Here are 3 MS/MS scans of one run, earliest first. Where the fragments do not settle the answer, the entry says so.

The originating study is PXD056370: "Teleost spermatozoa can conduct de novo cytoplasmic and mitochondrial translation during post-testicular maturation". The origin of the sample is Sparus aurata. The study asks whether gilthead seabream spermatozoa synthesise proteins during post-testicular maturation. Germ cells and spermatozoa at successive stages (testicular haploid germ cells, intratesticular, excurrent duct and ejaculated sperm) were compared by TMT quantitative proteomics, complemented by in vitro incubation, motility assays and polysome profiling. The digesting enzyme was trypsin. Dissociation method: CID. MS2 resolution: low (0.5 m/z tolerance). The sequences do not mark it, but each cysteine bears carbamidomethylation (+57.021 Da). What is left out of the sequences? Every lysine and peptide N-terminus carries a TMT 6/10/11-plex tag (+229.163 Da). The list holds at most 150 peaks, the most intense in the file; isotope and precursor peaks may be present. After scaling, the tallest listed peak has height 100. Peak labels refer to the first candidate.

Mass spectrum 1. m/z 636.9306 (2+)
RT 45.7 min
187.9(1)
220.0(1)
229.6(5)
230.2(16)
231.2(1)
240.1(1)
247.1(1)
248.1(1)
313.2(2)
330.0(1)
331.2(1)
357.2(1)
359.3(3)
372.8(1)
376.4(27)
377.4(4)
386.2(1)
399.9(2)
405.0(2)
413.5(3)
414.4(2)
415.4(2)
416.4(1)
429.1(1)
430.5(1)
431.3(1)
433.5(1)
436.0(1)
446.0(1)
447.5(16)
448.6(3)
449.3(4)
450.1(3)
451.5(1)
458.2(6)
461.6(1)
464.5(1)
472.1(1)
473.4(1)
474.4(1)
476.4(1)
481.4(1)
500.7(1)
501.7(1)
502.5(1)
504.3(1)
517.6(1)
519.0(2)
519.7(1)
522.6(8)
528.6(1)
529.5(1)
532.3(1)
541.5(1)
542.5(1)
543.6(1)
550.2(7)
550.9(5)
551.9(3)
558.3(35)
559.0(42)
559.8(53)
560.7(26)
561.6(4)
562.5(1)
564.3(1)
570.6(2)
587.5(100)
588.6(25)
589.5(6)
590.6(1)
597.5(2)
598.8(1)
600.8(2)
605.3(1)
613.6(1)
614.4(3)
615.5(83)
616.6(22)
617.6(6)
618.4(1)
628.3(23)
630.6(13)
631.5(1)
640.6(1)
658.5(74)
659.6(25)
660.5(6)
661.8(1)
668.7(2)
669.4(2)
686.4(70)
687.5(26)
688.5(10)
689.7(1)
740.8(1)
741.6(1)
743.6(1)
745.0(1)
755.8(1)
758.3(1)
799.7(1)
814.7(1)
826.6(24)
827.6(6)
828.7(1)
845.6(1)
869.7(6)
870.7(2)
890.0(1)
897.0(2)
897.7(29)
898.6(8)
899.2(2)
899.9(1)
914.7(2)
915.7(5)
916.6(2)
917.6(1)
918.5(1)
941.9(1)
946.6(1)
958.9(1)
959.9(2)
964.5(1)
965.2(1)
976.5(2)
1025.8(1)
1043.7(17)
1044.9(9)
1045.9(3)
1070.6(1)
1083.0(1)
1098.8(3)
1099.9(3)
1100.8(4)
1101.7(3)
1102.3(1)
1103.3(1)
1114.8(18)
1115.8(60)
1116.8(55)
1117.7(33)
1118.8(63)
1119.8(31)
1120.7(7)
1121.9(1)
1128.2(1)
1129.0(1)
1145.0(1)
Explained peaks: none made
Candidate: no peptide assigned
Observed mass: 1271.847 Da

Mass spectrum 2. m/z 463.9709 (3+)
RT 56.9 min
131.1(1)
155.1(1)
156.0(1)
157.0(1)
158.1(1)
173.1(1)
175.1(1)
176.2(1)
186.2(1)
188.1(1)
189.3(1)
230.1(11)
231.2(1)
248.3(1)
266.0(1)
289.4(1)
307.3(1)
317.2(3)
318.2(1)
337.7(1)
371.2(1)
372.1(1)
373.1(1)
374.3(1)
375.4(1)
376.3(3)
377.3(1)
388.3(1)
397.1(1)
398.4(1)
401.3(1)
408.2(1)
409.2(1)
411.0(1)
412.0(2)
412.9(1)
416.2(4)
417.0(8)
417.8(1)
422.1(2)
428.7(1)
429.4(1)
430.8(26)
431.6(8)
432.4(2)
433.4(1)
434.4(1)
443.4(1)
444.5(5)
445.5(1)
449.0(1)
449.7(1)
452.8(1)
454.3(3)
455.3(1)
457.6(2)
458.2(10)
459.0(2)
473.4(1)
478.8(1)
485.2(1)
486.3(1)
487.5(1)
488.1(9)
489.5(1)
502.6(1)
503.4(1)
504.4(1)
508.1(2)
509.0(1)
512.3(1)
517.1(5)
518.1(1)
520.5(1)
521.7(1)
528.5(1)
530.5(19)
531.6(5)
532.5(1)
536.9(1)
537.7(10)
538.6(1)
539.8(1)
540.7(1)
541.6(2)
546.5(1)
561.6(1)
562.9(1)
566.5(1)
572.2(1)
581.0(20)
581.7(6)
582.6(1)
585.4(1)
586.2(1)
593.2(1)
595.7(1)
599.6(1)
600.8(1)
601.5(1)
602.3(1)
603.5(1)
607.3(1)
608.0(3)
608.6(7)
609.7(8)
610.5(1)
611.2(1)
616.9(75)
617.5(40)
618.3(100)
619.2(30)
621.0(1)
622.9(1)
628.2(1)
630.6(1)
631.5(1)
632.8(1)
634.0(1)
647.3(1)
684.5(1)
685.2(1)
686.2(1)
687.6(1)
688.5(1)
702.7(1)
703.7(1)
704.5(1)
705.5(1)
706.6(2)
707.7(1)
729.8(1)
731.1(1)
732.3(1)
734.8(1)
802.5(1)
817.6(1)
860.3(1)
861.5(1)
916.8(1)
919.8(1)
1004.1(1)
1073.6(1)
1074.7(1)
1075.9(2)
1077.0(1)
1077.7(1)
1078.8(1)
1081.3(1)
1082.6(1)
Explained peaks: 376.3 -> y1 +K; 530.5 -> y3 +PG; 444.5 -> y4^2 +K; 488.1 -> y5^2 +S; 537.7 -> y6^2 +V; 317.2 -> b1 +S; 430.8 -> b4^2 +VSK; 458.2 -> p-H2O^3; 377.3 -> y1 M+1; 531.6 -> y3 M+1
Candidate: SVSKPGK (95%)
Chemical formula: C54[13C]12H115N12[15N]3O16
Calculated monoisotopic mass: 1388.8960 Da
From protein: Histone H2A (A0A671TSD9)
Observed mass: 1388.891 Da

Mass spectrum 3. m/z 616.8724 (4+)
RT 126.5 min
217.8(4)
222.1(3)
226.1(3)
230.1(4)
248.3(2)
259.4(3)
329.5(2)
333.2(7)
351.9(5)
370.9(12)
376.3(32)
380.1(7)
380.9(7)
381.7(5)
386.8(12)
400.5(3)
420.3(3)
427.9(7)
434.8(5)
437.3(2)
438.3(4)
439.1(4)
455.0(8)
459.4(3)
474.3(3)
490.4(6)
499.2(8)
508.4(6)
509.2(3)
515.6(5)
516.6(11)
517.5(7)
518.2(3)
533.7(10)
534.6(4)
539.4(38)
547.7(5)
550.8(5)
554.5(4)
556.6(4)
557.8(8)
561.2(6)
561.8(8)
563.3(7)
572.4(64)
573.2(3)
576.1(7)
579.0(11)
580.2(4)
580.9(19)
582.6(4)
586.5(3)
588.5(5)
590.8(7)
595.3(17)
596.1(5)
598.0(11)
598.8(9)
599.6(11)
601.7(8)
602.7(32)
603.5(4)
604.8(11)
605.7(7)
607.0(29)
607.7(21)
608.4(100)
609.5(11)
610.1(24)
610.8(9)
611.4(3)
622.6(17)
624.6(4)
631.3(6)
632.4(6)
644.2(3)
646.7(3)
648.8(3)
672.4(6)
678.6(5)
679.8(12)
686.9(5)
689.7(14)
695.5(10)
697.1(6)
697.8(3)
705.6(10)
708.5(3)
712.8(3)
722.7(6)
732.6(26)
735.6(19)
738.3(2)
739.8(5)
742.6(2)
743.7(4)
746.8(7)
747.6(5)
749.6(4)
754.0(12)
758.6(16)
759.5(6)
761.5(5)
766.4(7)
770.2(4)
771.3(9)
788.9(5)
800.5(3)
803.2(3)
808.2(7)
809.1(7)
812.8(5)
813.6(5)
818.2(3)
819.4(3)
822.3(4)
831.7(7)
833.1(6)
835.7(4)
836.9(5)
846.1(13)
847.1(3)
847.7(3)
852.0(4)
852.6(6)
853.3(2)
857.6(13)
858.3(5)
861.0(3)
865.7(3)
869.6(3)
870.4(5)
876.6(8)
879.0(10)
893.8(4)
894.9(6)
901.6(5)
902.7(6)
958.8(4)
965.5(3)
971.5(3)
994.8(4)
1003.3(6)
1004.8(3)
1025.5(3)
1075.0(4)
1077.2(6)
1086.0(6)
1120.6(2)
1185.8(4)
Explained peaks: none made
Candidate: no reliable match
Observed mass: 2463.460 Da